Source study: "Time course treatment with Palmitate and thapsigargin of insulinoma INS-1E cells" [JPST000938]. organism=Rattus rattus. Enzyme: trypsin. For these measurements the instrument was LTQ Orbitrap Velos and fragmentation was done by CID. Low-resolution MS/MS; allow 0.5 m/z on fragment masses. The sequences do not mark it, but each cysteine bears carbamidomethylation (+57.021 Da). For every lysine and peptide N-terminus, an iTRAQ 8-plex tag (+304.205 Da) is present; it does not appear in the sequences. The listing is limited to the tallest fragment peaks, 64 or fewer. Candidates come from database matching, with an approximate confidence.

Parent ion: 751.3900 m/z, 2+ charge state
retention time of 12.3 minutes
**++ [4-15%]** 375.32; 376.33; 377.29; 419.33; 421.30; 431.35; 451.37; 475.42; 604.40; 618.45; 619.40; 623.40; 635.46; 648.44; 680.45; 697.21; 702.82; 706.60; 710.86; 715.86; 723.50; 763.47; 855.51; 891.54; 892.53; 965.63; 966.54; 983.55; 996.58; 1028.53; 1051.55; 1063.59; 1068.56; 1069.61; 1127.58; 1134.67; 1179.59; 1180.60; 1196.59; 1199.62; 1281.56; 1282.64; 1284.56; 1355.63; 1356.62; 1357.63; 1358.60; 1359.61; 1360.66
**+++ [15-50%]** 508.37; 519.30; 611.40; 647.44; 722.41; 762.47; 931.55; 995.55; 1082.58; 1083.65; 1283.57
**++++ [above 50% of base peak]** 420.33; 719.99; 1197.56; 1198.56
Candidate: DVQDECK 99%
PTMs: only the fixed ones
Precursor mass error: -3.3 ppm
Backbone bonds with an ion: 6 of 6
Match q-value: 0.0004
Marked peaks:
mz,ion
420.33,b1
762.47,b4
1082.58,y6
722.41,y3-H2O
647.44,b3
611.40,y2
519.30,b2
1083.65,y6 M+1
891.54,b5
451.37,y1
763.47,b4 M+1
855.51,y4
983.55,y5
1051.55,b6
966.54,y5-NH3
892.53,b5 M+1
421.30,b1 M+1
648.44,b3 M+1
965.63,y5-H2O
419.33,y4-H2O++